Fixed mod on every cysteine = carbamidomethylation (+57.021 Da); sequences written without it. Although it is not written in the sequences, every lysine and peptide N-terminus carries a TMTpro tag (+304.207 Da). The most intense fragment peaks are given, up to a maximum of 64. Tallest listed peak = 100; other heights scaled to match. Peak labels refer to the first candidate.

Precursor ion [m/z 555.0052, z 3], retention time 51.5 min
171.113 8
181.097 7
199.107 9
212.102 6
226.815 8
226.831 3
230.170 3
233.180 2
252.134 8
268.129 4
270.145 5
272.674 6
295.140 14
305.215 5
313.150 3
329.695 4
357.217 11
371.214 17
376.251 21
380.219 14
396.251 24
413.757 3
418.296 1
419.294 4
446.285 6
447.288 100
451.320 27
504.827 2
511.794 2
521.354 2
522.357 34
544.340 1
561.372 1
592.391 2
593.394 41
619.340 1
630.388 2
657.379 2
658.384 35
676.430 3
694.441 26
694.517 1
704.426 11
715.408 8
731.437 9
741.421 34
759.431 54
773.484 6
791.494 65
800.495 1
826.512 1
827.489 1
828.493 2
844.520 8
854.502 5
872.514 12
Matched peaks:
* 451.32 = y1 +K
* 522.36 = y2 +A
* 593.39 = y3 +A
* 694.44 = y4 +T
* 791.49 = y5 +P
* 396.25 = y5++
* 376.25 = b1 +A
* 447.29 = b2 +A
* 544.34 = b3 +P
* 658.38 = b4 +N
* 759.43 = b5 +T
* 872.51 = b6 +I
* 676.43 = y4-H2O
* 773.48 = y5-H2O
* 741.42 = b5-H2O
* 854.50 = b6-H2O
* 419.29 = a2
* 630.39 = a4
* 731.44 = a5
* 844.52 = a6
* 171.11 = internal PT-CO
* 181.10 = internal PT-H2O
* 199.11 = internal PT
* 212.10 = internal PN
* 252.13 = internal PTA-H2O
* 270.15 = internal PTA
* 295.14 = internal PNT-H2O
* 313.15 = internal PNT
* 305.22 = tag ion
Likeliest peptide: AAPNTIPTAAK
Certainty: 0.99
Modifications: only the fixed ones | Elemental formula: C62[13C]14H129N15[15N]4O21 | Monoisotopic mass: 1661.9962 Da | Precursor error: -1.4 ppm | Intensity explained: 83% | Cleavages seen: 10 of 10 | Order taken from the database: none

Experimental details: Peptides were produced with trypsin as the protease. Spectrometer: Orbitrap Fusion Lumos.